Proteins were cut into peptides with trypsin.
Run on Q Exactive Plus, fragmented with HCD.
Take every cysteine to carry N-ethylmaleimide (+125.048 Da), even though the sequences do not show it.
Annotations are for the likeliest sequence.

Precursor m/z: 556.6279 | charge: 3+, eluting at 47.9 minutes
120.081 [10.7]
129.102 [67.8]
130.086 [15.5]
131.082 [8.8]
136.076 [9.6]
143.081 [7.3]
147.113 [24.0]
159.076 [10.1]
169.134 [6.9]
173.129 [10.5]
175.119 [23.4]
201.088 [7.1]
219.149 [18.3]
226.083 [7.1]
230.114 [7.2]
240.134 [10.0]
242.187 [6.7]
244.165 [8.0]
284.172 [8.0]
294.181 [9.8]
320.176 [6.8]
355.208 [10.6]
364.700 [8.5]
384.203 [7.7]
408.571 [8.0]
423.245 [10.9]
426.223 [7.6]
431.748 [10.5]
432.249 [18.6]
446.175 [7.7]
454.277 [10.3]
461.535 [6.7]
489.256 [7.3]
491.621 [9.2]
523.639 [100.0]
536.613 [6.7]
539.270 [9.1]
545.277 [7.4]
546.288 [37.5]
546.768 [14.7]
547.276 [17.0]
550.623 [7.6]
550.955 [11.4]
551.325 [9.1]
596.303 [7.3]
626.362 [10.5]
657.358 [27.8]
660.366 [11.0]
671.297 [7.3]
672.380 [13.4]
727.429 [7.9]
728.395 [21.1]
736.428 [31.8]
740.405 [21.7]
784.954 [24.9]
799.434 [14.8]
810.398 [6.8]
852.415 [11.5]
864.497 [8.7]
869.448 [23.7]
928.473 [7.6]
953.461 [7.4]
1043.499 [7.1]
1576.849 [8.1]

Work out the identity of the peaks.
y1-H2O at 129.10 | b6 at 657.36 | y1 at 147.11 | y8 at 869.45 | y7 at 740.41 | b7 at 728.40 | y1-NH3 at 130.09 | b8 at 799.43 | y8-NH3 at 852.42 | precursor-NH3^3 at 550.96 | y3 at 355.21 | y6 at 626.36 | y4 at 454.28 | b7^2 at 364.70 | y2 at 284.17 | y8-H2O^2 at 426.22 | b9 at 928.47 | precursor-H2O^3 at 550.62 | b6-H2O^2 at 320.18 | b2 at 242.19

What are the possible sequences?
  KLEASQAAENATVAHK, probability 99%

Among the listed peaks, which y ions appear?
y1, y2, y3, y4, y6, y7 and y8.

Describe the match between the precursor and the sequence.
Taking 556.6286 as the calculated m/z, the error equals -1.2 ppm.

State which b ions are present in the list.
b2, b6, b7, b8 and b9.

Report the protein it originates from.
Nucleolar complex protein 1 (Noc1, Q9VTE6), residues 836 to 851.